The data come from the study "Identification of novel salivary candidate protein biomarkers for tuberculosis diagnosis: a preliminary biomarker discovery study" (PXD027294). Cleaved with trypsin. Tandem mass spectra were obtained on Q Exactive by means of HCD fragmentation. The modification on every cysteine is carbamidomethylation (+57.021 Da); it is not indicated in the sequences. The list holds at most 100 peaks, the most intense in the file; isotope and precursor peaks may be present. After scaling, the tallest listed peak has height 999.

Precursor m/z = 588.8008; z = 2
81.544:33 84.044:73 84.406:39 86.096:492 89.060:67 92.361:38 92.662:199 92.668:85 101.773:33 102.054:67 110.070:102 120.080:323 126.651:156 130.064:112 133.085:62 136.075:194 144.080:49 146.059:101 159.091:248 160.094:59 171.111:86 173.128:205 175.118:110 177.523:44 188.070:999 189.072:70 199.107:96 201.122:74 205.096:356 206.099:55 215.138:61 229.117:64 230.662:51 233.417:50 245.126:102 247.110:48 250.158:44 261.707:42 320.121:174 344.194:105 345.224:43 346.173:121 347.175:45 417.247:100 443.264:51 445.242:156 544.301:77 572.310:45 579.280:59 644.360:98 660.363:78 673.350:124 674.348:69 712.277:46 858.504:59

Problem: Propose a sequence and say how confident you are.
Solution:
* TPFVVEIADW | confident, 99%

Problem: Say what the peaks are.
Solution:
immonium E-H2O: 84.044
immonium L/I: 86.096
immonium E: 102.054
immonium F: 120.080
immonium W: 159.091
immonium W isotope: 160.094
a2: 171.111
b2: 199.107
y1: 205.096
y1 isotope: 206.099
y2: 320.121
int(PFV): 344.194
b3: 346.173
b3 isotope: 347.175
a4: 417.247
int(PFVV): 443.264
b4: 445.242
b6: 673.350
b6 isotope: 674.348

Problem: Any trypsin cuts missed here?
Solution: Missed sites: 0.

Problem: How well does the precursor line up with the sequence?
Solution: Compared with the calculated m/z (588.8004), the error amounts to +0.7 ppm.

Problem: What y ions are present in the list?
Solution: y1 and y2.